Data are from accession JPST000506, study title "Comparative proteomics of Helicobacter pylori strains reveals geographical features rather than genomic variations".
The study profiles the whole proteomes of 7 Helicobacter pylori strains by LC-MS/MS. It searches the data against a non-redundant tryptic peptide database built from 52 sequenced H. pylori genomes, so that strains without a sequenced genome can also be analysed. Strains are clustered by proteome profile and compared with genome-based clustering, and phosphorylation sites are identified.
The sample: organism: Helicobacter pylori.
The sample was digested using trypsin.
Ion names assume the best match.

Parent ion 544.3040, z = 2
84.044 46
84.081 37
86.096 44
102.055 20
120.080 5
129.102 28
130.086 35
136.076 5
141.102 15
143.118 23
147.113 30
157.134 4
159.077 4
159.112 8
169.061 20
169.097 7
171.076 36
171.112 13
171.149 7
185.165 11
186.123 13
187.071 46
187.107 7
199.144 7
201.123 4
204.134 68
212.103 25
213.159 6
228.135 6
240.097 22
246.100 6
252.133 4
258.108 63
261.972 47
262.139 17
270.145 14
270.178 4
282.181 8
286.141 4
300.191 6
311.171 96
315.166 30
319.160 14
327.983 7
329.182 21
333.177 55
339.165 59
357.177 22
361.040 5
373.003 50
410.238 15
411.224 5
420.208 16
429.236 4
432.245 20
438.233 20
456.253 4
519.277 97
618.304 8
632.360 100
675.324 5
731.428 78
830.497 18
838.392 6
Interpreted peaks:
* 84.044 = Imm-E-18
* 84.081 = Imm-K-17
* 86.096 = Imm-L/I
* 102.055 = a1
* 129.102 = y1-18
* 130.086 = y1-17
* 143.118 = int AV-28
* 147.113 = y1
* 159.077 = a2
* 159.112 = int SV-28
* 169.061 = b2-18
* 169.097 = int SV-18
* 171.112 = int AV
* 171.149 = int VV-28
* 185.165 = int VI-28
* 187.071 = b2
* 187.107 = int SV
* 199.144 = int VV
* 201.123 = int IS
* 213.159 = int VI
* 228.135 = int GAV
* 240.097 = b3-18
* 258.108 = b3
* 270.178 = int AVV
* 282.181 = int VIS-18
* 286.141 = int VE(+57.02)
* 300.191 = int VIS
* 315.166 = y2-18
* 329.182 = a4
* 333.177 = y2
* 339.165 = b4-18
* 357.177 = b4
* 432.245 = y3
* 438.233 = b5-18
* 519.277 = y4
* 632.360 = y5
* 731.428 = y6
* 830.497 = y7
Potential peptides:
#1 EGAVVISVE(+57.02)K (0.60)
#2 EGAVVISVEK(+57.02) (0.15)
#3 none of these (0.25)
Neutral mass: 1086.593 Da